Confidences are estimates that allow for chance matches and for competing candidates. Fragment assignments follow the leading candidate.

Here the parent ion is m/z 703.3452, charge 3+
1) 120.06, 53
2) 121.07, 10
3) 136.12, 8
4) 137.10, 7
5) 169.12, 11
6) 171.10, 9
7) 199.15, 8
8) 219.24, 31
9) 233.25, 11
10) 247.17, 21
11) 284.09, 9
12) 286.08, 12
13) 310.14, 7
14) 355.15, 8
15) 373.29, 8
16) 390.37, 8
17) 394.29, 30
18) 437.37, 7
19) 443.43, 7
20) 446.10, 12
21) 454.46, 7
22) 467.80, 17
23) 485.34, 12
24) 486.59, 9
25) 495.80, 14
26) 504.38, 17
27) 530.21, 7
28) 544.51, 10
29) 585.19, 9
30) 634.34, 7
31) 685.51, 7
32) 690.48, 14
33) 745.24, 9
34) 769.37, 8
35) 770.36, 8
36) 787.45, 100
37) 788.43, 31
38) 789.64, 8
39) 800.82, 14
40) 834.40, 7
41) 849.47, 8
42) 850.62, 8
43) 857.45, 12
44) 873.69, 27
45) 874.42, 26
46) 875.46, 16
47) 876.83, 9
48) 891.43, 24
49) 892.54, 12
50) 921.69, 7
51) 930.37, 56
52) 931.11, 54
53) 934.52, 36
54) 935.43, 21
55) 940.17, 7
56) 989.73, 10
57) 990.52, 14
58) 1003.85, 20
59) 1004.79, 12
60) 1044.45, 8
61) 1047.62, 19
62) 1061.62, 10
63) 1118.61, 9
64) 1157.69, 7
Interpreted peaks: 390.37 y4; 504.38 y5 +N; 690.48 y6 +W; 787.45 y7 +P; 394.29 y7 2+; 934.52 y8 +F; 467.80 y8 2+; 1047.62 y9 +I; 1118.61 y10 +A; 485.34 b4; 891.43 b7 +NYE; 495.80 b8 2+ +V; 1061.62 b9 +A; 373.29 y4-NH3; 769.37 y7-H2O; 355.15 b3-NH3; 874.42 b7-NH3; 1044.45 b9-NH3; 1157.69 b10-NH3; 990.52 b8 or y17 2+; 120.06 imm. F; 136.12 imm. Y; 788.43 y7 isotope; 875.46 b7-NH3 isotope; 892.54 b7 isotope; 935.43 y8 isotope
Match: QENINYEVAIFPWNASGR (confidence 99%)
Theoretical neutral mass: 2107.0123 Da; Cleavages seen: 9 of 17; Protein match: Dihydrolipoyl dehydrogenase (lpdA, P57303)

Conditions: Species sampled: Buchnera aphidicola str. APS (Acyrthosiphon pisum). Experimental condition: strain: APS (symbiont of Acyrthosiphon pisum); material: Buchnera cells isolated from pea aphids; host: Acyrthosiphon pisum line LSR1, 4th instar. The enzyme used for digestion was trypsin. The mass spectrometer used for acquisition was Orbitrap Fusion. Fragment m/z values are accurate only to about 0.5.